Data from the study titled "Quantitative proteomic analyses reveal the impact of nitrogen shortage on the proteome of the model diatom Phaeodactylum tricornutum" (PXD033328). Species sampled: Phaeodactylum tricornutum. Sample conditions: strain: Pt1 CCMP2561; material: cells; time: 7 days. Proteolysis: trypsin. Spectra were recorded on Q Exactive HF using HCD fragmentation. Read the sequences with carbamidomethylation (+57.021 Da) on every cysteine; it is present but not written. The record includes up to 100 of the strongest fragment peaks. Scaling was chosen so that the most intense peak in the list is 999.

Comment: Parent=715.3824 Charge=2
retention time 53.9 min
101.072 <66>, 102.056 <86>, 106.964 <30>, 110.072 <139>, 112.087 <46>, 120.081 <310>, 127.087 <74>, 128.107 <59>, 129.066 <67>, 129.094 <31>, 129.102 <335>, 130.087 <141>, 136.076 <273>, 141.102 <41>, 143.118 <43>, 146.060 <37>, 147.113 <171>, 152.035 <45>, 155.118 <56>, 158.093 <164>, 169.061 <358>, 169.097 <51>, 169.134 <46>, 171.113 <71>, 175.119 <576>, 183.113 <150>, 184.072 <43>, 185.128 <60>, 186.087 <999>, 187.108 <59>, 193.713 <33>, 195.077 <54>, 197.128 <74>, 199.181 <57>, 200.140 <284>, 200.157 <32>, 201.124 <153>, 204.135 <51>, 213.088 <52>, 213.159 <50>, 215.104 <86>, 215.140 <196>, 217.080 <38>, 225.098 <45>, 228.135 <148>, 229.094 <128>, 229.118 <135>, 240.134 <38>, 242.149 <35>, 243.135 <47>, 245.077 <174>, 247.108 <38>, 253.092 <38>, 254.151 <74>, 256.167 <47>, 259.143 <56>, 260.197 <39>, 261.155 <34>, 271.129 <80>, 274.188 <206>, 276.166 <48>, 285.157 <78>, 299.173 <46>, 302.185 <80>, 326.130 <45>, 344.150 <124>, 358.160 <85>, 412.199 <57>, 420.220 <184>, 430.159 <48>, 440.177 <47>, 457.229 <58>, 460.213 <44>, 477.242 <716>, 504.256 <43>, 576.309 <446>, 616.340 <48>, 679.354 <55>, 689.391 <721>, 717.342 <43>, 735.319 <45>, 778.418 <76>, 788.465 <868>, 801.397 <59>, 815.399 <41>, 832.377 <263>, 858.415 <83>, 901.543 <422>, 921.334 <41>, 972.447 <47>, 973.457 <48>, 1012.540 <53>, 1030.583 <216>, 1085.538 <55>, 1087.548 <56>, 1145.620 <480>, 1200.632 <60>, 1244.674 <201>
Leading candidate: GQVDEIVLVGGSTR (99%)
Modified residues: none
Theoretical neutral mass: 1428.7573 Da
Mass error: -4.9 ppm
Bond coverage: 11 of 13
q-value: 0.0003
Measured neutral mass: 1428.750 Da
Order not fixed by the main ion series: G1-Q2, G11-S12
What each peak is: {"imm. Q": 101.072, "imm. E": 102.056, "imm. R-17": 112.087, "a2": 158.093, "b2-17": 169.061, "y1": 175.119, "b2": 186.087, "int VD-28": 187.108, "int QV-28": 200.140, "int IV": 213.159, "int VD": 215.104, "int EI-28": 215.140, "int DE-28": 217.080, "int QV": 228.135, "int EI": 243.135, "int DE": 245.077, "y2-17": 259.143, "y2": 276.166, "b3": 285.157, "int DEI": 358.160, "y4": 420.220, "int VDEI": 457.229, "y5-17": 460.213, "y5": 477.242, "y6": 576.309, "y7": 689.391, "y8": 788.465, "y9": 901.543, "y10": 1030.583, "y11": 1145.620, "y12": 1244.674}